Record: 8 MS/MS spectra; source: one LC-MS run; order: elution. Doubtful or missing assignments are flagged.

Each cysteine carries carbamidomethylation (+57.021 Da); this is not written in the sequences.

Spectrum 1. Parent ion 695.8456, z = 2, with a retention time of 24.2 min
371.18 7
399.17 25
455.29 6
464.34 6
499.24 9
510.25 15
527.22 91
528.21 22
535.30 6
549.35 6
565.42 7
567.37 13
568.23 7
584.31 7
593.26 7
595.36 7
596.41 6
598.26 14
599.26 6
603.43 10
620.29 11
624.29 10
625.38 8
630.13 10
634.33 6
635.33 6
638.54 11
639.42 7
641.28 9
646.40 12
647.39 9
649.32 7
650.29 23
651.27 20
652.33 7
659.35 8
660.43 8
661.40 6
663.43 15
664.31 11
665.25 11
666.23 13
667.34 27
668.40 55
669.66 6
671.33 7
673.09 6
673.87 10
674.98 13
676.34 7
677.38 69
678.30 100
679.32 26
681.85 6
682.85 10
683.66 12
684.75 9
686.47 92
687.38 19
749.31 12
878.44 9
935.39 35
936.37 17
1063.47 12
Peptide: LAAAQGEVDAAAM[Oxidation]R picked at isotope +1
Posterior probability: 0.99
Next best: none
PTMs: oxidation on M13 | Molecular formula: C56H96N18O21S | Share of listed intensity explained: 23% | Species: Chlamydomonas reinhardtii
Fragment annotation: 686.47 = parent-H2O 2+; 935.39 = y9; 650.29 = y6; 936.37 = y9 iso1; 749.31 = y7; 1063.47 = y10; 603.43 = y12 2+; 624.29 = b7-NH3; 878.44 = y8; 641.28 = b7; 464.34 = y4; 455.29 = b5; 535.30 = y5

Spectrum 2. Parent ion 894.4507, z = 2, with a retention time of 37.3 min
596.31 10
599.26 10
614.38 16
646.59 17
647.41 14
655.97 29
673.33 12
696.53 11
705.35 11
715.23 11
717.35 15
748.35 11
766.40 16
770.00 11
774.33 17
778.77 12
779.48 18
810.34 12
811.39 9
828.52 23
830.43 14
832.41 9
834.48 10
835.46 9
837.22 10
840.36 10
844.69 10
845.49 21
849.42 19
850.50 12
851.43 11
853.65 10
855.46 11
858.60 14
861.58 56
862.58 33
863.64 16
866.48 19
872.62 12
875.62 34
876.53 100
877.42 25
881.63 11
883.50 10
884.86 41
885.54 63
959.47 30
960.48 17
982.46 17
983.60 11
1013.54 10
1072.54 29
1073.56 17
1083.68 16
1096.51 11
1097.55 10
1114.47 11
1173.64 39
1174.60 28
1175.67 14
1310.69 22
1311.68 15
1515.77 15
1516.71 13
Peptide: TEFVHTLNATACAVPR picked at isotope +1
Posterior probability: 0.99
Next best: none
PTMs: only the fixed ones | Molecular formula: C77H123N23O24S | Share of listed intensity explained: 37%
Fragment annotation: 884.86 = parent-H2O 2+; 1173.64 = y11; 959.47 = y9; 1072.54 = y10; 655.97 = y12 2+; 1174.60 = y11 iso1; 828.52 = b7; 1310.69 = y12; 845.49 = y8; 960.48 = y9 iso1; 1073.56 = y10 iso1; 774.33 = y7; 614.38 = b5; 1311.68 = y12 iso1; 1515.77 = b14; 1516.71 = b14 iso1; 673.33 = y6; 810.34 = b7-H2O; 715.23 = b6; 1096.51 = b10-H2O; 705.35 = y13 2+; 596.31 = b5-H2O; 1013.54 = b9

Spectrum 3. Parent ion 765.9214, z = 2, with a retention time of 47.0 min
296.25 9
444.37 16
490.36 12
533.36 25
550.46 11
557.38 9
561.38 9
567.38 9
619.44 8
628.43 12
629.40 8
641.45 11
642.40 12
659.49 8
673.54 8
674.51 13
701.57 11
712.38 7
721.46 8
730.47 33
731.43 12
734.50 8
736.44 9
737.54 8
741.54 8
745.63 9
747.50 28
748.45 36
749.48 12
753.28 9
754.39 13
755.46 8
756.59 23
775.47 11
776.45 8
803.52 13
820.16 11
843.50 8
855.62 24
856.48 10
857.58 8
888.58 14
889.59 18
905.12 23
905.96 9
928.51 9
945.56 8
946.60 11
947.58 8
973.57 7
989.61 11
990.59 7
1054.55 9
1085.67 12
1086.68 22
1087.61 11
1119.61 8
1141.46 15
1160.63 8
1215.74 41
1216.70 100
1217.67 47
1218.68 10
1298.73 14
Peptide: GAGKPMVLFAIPDGR picked at isotope +2
Posterior probability: 0.99
Next best: none
PTMs: none | Molecular formula: C69H113N19O18S | Share of listed intensity explained: 18% | Species: Chlamydomonas reinhardtii
Fragment annotation: 1215.74 = y11; 444.37 = y4; 888.58 = y8; 754.39 = b8; 628.43 = y6; 1085.67 = b11; 641.45 = b7; 775.47 = y7; 296.25 = b4-H2O; 557.38 = y5; 736.44 = b8-H2O or y14 2+; 755.46 = b8 iso1

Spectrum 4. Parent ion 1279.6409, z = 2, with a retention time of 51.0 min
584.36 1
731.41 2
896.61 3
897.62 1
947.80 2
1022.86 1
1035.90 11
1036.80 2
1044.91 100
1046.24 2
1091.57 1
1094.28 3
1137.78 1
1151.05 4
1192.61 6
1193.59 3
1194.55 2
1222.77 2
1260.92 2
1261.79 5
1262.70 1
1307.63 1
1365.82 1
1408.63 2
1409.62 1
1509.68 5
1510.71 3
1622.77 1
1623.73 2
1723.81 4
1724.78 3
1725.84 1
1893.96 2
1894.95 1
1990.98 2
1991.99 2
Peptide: IGLSVPPGLTITTDTCAEFHTNGR picked at isotope +1
Posterior probability: 0.99
Next best: none
PTMs: only the fixed ones | Molecular formula: C110H177N31O37S | Share of listed intensity explained: 80% | Species: Chlamydomonas reinhardtii
Fragment annotation: 1044.91 = y19 2+; 1035.90 = y19-H2O 2+ or y19-NH3 2+; 1192.61 = y10; 1509.68 = y13; 1723.81 = y15; 1510.71 = y13 iso1; 1193.59 = y10 iso1; 1724.78 = y15 iso1; 1094.28 = y20 2+; 1991.99 = y18 iso1; 1990.98 = y18; 731.41 = y6; 1307.63 = y11; 1365.82 = b14; 1091.57 = y9; 584.36 = y5

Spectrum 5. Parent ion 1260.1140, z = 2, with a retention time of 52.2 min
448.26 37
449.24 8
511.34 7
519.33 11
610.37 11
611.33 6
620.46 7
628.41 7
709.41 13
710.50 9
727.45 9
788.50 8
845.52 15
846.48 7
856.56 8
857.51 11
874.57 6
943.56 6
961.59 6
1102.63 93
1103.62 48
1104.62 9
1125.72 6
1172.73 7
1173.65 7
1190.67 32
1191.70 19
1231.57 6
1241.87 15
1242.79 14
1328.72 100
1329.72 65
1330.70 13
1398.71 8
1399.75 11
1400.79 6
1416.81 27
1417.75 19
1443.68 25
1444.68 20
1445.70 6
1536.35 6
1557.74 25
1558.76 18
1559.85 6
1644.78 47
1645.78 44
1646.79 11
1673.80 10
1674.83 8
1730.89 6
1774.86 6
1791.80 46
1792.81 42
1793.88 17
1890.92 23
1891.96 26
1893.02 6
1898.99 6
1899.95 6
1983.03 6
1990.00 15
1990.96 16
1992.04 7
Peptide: SLNTIVVFSNDPEPCGPATAPGFK picked at isotope +1
Posterior probability: 0.90
Next best: none
PTMs: only the fixed ones | Molecular formula: C112H172N28O36S | Share of listed intensity explained: 88% | Species: Chlamydomonas reinhardtii
Fragment annotation: 1328.72 = y13; 1102.63 = y11; 1329.72 = y13 iso1; 1103.62 = y11 iso1; 1644.78 = y16; 1791.80 = y17; 1645.78 = y16 iso1; 1792.81 = y17 iso1; 448.26 = y4; 1190.67 = b11; 1416.81 = b13; 1891.96 = y18 iso1; 1443.68 = y14; 1557.74 = y15; 1890.92 = y18; 1444.68 = y14 iso1; 1417.75 = b13 iso1; 1191.70 = b11 iso1; 1558.76 = y15 iso1; 1990.96 = y19 iso1; 845.52 = y9; 1990.00 = y19; 709.41 = b7-H2O; 519.33 = y5; 1399.75 = b13-NH3; 857.51 = b8-NH3; 610.37 = b6-H2O; 1673.80 = b15; 727.45 = b7; 1398.71 = b13-H2O; 788.50 = y8; 449.24 = y4 iso1; 856.56 = b8-H2O; 1674.83 = b15 iso1; 628.41 = b6; 1173.65 = b11-NH3; 620.46 = y6; 1172.73 = b11-H2O; 511.34 = b5-H2O; 943.56 = b9-H2O; 961.59 = b9; 1983.03 = b19-NH3; 1899.95 = b18 iso1; 1774.86 = y17-NH3; 1730.89 = b16; 874.57 = b8; 1898.99 = b18; 1231.57 = y12; 1400.79 = b13-NH3 iso1

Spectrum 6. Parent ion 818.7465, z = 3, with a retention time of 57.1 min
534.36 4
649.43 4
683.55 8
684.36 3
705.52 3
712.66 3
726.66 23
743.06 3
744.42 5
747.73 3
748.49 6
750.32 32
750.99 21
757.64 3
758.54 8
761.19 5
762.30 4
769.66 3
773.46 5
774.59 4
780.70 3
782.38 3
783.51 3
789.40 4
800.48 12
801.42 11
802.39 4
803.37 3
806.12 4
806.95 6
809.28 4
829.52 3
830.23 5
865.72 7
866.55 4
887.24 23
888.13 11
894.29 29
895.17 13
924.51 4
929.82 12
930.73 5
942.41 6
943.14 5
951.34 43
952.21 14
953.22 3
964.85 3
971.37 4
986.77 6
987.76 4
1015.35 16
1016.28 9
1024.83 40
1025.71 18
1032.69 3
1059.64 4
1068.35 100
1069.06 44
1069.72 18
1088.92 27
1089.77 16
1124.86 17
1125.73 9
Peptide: GFISFQDYEFTNLEFLKPTR picked at isotope +2
Posterior probability: 0.90
Next best: none
PTMs: none | Molecular formula: C116H166N26O33 | Share of listed intensity explained: 39% | Species: Chlamydomonas reinhardtii
Fragment annotation: 1068.35 = y17 2+; 951.34 = y15 2+; 1024.83 = y16 2+; 750.32 = y18 3+; 1088.92 = b18 2+; 887.24 = y14 2+; 1124.86 = y18 2+; 829.52 = y13 2+

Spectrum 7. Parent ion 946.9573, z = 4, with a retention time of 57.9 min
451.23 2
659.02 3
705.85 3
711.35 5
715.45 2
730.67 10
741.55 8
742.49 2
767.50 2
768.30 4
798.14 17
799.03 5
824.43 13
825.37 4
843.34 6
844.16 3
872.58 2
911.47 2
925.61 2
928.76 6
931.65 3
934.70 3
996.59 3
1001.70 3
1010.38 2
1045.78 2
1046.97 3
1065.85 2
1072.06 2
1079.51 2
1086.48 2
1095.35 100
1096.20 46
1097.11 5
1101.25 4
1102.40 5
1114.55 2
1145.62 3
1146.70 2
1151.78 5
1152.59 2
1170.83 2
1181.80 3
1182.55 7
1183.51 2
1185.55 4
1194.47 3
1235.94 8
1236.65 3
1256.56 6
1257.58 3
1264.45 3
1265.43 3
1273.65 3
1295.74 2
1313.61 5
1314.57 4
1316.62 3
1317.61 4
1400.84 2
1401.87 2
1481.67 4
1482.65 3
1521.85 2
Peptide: GSEPDVEEEAAAAGPAIPTPEEIEAAEAAVAEQAAHVR picked at isotope +2
Posterior probability: 0.55
Next best: something else - 0.45
Fragment annotation: 1095.35 = y21 2+; 798.14 = b17 2+; 824.43 = y24 3+; 730.67 = y21 3+; 1256.56 = b13; 843.34 = b8; 1313.61 = b14; 1151.78 = y22 2+; 1481.67 = b16; 1314.57 = b14 iso1; 1185.55 = b12; 1482.65 = b16 iso1; 844.16 = b8 iso1; 1114.55 = b11

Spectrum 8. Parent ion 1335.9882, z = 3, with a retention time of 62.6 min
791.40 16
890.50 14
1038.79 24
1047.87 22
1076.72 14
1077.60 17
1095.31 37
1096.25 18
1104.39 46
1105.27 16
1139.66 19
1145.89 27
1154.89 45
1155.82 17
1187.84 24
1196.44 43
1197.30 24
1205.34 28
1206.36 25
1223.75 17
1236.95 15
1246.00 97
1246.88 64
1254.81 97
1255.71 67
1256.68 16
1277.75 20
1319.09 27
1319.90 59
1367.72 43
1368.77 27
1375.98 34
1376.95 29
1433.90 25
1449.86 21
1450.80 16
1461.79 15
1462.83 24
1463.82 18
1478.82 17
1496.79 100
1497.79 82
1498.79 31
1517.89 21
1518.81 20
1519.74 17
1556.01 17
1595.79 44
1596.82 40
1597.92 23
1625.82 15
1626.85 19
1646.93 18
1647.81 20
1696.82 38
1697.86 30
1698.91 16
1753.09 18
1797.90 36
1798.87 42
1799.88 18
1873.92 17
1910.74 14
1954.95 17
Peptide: LHAYDQHLNMILGEVEETLTTVEIDDETYEEIIK picked at isotope +2
Posterior probability: 0.80
Next best: LHAYDQHLN[Deamidated]MILGEVEETLTTVEIDDETYEEIIK picked at isotope +1 - 0.05
Species: Chlamydomonas reinhardtii
Fragment annotation, assuming the first: 1496.79 = y12; 1254.81 = b22 2+; 1497.79 = y12 iso1; 1104.39 = b19 2+; 1154.89 = b20 2+; 1595.79 = y13; 1367.72 = y11; 1798.87 = y15 iso1; 1596.82 = y13 iso1; 1696.82 = y14; 1095.31 = b19-H2O 2+; 1797.90 = y15; 1375.98 = b24 2+; 1697.86 = y14 iso1; 1205.34 = b21 2+; 1368.77 = y11 iso1; 1319.09 = b23 2+; 1047.87 = b18 2+; 1449.86 = b12; 1139.66 = y9; 1478.82 = a13 or y12-H2O; 1223.75 = b10; 1450.80 = b12 iso1

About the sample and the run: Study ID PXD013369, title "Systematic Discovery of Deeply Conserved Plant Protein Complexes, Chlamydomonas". The sample comes from Chlamydomonas reinhardtii. Sample details: run type: fraction series; material: whole cells; fraction: 50. Enzymatic digestion was performed using trypsin. Frag. method: CID. Fragments were measured at unit resolution, so match them within 0.5 m/z.